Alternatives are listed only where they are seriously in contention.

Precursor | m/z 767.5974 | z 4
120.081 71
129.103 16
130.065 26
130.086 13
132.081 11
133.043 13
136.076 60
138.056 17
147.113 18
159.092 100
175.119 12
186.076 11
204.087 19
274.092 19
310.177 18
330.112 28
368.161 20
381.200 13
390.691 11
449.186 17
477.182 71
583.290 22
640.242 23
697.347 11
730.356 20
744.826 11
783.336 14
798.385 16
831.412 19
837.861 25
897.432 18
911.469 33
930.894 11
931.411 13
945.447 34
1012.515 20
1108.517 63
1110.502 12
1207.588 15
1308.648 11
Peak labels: 159.092 -> W immonium; 120.081 -> F immonium; 1108.517 -> y8; 136.076 -> Y immonium; 945.447 -> y7; 911.469 -> b8; 837.861 -> b15²⁺; 583.290 -> y4; 730.356 -> y5; 1012.515 -> b9; 831.412 -> y6; 147.113 -> y1; 310.177 -> y2; 798.385 -> b7; 129.103 -> y1-H2O; 1207.588 -> y9; 130.086 -> y1-NH3; 381.200 -> b3; 133.043 -> C(cam) immonium; 930.894 -> b16²⁺; 697.347 -> b6; 744.826 -> b13²⁺; 390.691 -> b7-H2O²⁺
First choice: RSHSTQTLTC(+57.02)NSDGEWVYNTFC(+57.02)IYK
Certainty: almost certain
Other possibilities: -
Elemental formula: C132H195N37O44S2; Calculated monoisotopic mass: 3066.3600 Da; Matched intensity: 65%; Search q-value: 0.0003; Source protein: C4b-binding protein alpha chain (C4BPA, P04003); Protein positions: 87-111; Neutral mass: 3066.360 Da; Order not shown by the fragments: R1-H3, S4-Q6, C10-D13, G14-E15, C22-I23

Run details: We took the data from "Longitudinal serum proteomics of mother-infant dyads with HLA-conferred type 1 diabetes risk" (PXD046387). Sample organism: Homo sapiens. Sample details: material: serum; clinical group: HLA-conferred type 1 diabetes risk. The digesting enzyme was trypsin. Instrument: Q Exactive HF, HCD.